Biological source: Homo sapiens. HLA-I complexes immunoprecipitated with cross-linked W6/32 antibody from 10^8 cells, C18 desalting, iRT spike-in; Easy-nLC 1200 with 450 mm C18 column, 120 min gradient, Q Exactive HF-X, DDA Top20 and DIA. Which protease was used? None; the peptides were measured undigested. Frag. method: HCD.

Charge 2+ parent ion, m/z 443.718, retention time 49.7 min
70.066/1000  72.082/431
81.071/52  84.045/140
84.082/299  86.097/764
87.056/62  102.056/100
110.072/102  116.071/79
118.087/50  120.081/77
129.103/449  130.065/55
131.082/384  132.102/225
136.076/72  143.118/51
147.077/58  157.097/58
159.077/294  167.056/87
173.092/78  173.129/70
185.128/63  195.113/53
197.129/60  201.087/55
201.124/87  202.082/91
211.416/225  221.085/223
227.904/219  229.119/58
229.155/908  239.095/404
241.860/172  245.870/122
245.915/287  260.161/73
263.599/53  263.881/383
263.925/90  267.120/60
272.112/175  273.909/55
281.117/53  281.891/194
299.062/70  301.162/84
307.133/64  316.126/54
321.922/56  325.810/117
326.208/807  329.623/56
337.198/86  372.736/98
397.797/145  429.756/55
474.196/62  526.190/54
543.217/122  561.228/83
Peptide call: SASNNSPPL 99%
Modifications: none
Molecular formula: C36H59N11O15
Calculated monoisotopic mass: 885.4192 Da
Peak assignments:
| m/z | ion |
|---|---|
| 70.066 | imm(P) |
| 86.097 | imm(L/I) |
| 87.056 | imm(N) |
| 131.082 | a2 |
| 132.102 | y1 |
| 159.077 | b2 |
| 195.113 | internal PP |
| 202.082 | internal SN |
| 229.155 | y2 |
| 316.126 | internal SNN |
| 326.208 | y3 |
| 474.196 | b5 |
| 543.217 | b6-H2O |
| 561.228 | b6 |